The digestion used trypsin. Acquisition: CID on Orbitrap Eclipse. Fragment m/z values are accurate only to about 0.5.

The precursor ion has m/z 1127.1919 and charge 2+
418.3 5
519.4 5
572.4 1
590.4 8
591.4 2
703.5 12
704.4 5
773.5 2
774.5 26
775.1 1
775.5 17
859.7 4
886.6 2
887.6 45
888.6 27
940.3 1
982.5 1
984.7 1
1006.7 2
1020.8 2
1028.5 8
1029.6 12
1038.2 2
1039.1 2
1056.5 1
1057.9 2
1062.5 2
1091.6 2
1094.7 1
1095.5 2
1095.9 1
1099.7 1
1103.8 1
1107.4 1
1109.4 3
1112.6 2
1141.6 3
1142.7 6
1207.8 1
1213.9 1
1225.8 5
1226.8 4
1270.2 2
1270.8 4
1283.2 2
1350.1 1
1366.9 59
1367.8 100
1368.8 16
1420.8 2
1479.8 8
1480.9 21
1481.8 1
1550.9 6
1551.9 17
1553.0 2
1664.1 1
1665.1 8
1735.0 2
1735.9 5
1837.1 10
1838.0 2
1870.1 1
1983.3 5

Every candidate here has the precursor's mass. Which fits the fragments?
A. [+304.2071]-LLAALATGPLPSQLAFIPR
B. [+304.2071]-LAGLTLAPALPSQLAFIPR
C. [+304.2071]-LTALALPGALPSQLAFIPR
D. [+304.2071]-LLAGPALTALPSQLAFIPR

Answer: C

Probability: 99%
Identified fragments: 418.3: b1 | 519.4: b2 | 572.4: b3-H2O | 590.4: b3 | 591.4: b3 isotope | 703.5: b4 | 704.4: b4 isotope | 774.5: b5 | 859.7: a6 | 887.6: b6 | 888.6: b6 isotope | 1028.5: y9 | 1094.7: b9-H2O | 1112.6: b9 | 1141.6: y10 | 1207.8: b10-H2O | 1225.8: b10 | 1226.8: b10 isotope | 1366.9: y13 | 1479.8: y14 | 1550.9: y15